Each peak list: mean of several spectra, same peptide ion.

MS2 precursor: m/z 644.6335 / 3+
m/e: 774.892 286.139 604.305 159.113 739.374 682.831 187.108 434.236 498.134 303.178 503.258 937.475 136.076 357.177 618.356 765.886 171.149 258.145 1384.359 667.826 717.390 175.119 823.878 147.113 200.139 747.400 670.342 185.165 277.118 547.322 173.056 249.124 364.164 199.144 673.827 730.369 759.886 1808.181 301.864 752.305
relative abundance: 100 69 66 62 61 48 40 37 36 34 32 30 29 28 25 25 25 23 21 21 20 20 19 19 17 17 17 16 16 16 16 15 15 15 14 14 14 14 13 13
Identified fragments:
774.892 → y14-H3PO4++
286.139 → b3+
604.305 → y5+
739.374 → y13-H3PO4++
682.831 → y12-H3PO4++
303.178 → y2+
503.258 → y4+
937.475 → y8+
136.076 → Imm-Y
357.177 → b4+
258.145 → a3+
717.390 → y6+
175.119 → y1+
823.878 → y14++
173.056 → b2+
Top hit: DGLALSS(ph)RN(deam)GYLTAEQR - 55%; else DGLALS(ph)SRN(deam)GYLTAEQR - 40%
The site of the modification is ambiguous.

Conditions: Sampled organism(s): Escherichia coli. Which fragmentation method? HCD.